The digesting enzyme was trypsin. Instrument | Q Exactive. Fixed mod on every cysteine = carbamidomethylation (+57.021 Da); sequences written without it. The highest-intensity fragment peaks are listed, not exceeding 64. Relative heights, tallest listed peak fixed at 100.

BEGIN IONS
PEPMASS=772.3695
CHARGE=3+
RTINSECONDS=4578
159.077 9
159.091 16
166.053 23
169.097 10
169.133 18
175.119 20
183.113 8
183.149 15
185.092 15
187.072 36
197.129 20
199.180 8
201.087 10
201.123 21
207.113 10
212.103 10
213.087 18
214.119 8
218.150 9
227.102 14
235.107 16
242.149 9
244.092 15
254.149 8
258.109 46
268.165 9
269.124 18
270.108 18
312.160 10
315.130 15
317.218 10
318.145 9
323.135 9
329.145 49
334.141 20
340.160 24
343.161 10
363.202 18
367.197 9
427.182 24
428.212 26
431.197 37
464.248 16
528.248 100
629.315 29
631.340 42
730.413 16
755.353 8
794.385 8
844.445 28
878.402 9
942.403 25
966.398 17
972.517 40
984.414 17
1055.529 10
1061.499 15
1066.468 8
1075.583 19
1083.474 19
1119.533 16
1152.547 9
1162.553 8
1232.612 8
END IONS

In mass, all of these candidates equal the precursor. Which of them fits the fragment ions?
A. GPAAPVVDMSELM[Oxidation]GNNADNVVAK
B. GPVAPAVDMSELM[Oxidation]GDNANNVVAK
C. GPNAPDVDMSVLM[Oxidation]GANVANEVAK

Chosen: C (GPNAPDVDMSVLM[Oxidation]GANVANEVAK).

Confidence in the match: secure
Annotated peaks: y6 631.340, y10 972.517, y8 844.445, b4 340.160, int PDVD 427.182, y2-NH3 201.123, b11 1083.474, b3 269.124, b10-H2O 966.398, b10 984.414, y11 1119.533, y7 730.413, int ANE 315.130, int NEV 343.161, y3 317.218, int MSV 318.145, y2 218.150, b4-NH3 323.135, y12 1232.612, b11-NH3 1066.468